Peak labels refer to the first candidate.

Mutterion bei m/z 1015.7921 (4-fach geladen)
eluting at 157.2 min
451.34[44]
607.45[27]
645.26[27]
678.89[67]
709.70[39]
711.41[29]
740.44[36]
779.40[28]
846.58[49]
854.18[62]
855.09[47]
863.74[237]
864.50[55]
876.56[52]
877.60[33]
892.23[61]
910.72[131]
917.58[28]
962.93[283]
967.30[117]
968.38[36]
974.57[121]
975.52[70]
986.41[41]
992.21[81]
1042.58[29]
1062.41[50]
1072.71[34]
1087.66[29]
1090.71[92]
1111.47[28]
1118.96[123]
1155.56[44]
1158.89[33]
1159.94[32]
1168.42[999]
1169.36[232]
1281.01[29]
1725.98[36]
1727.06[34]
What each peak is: 846.58 = y7, 917.58 = y8 +A, 974.57 = y9 +G, 1087.66 = y10 +L, 1725.98 = y16, 863.74 = y16^2, 709.70 = b7^2, 854.18 = b9^2 +C(cam)E, 910.72 = b10^2 +I, 967.30 = b11^2 +L, 1118.96 = b14^2 +TSD, 1168.42 = b15^2 +V, 1281.01 = b17^2 +PQ, 975.52 = y9 M+1, 1727.06 = y16 M+1
Candidate: (tmtpro)-YK(tmtpro)YPSVAC(cam)EILTSDVPQINDALGADESLLNR - 90%
Molecular formula: C166[13C]14H289N41[15N]4O58S
Theoretical neutral mass: 4059.1120 Da
Precursor error: +6.7 ppm
Cleavages seen: 11 of 30
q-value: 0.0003
Observed mass: 4059.139 Da

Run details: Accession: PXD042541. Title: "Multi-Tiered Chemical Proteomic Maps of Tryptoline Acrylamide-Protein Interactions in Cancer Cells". The sample was obtained from Homo sapiens. Sample conditions: strain: Ramos; material: cells. Digestion: trypsin. Peptides were fragmented with CID. MS2 resolution: low (0.5 m/z tolerance).